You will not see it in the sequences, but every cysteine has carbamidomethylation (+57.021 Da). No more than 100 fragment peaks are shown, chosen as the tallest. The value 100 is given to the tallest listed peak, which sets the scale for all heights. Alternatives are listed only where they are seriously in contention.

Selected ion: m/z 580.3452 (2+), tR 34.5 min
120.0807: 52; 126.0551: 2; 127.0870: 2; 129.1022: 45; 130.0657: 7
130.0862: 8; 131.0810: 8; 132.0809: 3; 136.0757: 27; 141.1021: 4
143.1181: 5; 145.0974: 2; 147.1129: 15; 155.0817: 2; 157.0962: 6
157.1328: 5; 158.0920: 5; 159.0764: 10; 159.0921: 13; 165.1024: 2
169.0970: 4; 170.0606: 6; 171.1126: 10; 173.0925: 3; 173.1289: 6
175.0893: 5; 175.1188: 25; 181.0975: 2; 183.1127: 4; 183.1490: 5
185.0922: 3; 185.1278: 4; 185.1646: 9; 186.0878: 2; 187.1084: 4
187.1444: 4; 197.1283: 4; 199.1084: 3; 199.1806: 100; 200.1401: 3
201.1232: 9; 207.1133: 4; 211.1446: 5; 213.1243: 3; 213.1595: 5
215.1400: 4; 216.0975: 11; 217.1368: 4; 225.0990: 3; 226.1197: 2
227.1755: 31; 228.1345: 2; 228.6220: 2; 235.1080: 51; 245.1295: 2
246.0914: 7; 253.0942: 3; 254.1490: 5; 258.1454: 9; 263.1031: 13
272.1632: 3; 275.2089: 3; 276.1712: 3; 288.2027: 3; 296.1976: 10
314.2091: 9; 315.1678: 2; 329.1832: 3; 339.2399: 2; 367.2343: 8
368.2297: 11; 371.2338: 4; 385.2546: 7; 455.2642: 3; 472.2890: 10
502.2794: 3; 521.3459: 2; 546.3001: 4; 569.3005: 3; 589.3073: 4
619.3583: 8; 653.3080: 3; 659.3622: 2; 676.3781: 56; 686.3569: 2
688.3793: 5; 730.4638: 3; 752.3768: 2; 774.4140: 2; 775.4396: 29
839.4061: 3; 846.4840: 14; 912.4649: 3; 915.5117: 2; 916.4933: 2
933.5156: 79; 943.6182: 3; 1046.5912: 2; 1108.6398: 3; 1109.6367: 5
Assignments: 120.0807 [immonium F] | 129.1022 [internal-VG-28] | 131.0810 [internal-SA-28] | 143.1181 [internal-AV-28] | 157.0962 [internal-VG] | 158.0920 [y1-17] | 159.0764 [internal-SA] | 171.1126 [internal-AV] | 173.1289 [internal-IS-28] | 175.1188 [y1] | 183.1127 [internal-IS-18] | 183.1490 [internal-PL-28] | 185.0922 [internal-SP] | 199.1806 [a2] | 201.1232 [internal-IS] | 207.1133 [internal-FS-28] | 211.1446 [internal-PL] | 227.1755 [b2] | 228.1345 [internal-AVG] | 235.1080 [internal-FS] | 254.1490 [internal-ISA-18] | 258.1454 [internal-SAV] | 272.1632 [internal-ISA] | 288.2027 [y2] | 296.1976 [b3-18] | 314.2091 [b3] | 315.1678 [internal-SAVG] | 367.2343 [b4-18] | 368.2297 [y3-17] | 385.2546 [y3] | 455.2642 [y4-17] | 472.2890 [y4] | 619.3583 [y5] | 676.3781 [y6] | 775.4396 [b8] | 846.4840 [y8] | 915.5117 [y9-18] | 916.4933 [y9-17] | 933.5156 [y9] | 1046.5912 [y10]
Proposed sequence: LISAVGFSPLR
Estimated confidence: firm, 99%
Mods: none
Chemical formula: C54H90N14O14
Monoisotopic mass: 1158.6761 Da
Precursor mass error: -0.2 ppm
Bonds covered: 9 of 10
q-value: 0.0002
Protein match: Solute carrier family 26 member 3 (SLC26A3, A0A8V0Y9S9)
Protein's organism: Gallus gallus

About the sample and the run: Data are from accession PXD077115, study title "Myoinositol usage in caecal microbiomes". Organism(s): Gallus gallus. Sample conditions: material: enrichment culture cell pellet from caecal digesta; treatment: 13C-labelled myo-inositol, 1 mM; dose: 1 mM; time: 8 hour incubation; medium: anaerobic minimal medium, 39 °C. For digestion, trypsin was used. Spectra were recorded on Q Exactive HF using HCD fragmentation.